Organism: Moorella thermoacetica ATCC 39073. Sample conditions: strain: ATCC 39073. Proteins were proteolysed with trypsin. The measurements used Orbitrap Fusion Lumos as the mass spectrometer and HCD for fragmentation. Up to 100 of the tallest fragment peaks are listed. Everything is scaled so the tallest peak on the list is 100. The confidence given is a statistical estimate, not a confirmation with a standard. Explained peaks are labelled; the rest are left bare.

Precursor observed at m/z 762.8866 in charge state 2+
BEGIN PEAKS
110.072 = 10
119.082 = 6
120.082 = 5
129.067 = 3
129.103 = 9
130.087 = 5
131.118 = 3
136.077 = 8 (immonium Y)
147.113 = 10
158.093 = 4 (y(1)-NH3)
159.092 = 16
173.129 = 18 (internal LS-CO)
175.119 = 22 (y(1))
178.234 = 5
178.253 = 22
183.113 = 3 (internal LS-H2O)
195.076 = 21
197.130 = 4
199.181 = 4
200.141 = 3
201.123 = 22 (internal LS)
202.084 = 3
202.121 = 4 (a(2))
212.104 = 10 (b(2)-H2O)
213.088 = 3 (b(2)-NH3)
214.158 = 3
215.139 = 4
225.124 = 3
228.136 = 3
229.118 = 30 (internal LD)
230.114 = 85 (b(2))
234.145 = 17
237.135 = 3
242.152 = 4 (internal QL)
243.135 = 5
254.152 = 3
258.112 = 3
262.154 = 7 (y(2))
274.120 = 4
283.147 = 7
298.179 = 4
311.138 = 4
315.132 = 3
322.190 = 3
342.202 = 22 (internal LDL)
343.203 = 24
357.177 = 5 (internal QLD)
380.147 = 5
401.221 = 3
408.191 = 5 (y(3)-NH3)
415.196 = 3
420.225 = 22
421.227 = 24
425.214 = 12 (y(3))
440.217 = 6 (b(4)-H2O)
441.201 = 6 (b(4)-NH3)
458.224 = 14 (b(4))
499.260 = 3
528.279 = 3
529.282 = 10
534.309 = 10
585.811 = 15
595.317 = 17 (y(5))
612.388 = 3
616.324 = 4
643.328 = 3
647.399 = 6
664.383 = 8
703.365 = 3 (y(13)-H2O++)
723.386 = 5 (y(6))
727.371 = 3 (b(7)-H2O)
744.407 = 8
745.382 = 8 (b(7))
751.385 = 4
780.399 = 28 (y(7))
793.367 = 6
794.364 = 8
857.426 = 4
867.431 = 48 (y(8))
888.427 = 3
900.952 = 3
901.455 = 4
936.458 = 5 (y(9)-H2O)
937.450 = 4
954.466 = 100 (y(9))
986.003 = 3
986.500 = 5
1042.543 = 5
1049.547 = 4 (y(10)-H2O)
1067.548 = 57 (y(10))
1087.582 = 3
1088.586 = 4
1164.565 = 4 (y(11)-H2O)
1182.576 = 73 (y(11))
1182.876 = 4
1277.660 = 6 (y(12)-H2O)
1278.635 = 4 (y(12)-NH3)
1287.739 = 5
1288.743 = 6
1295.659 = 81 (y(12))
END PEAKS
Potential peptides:
* TQLDLSSGQGLYSR - confident
Modified residues: none | Precursor error: +0.4 ppm | Bonds covered: 11 of 13 | Neutral mass: 1523.759 Da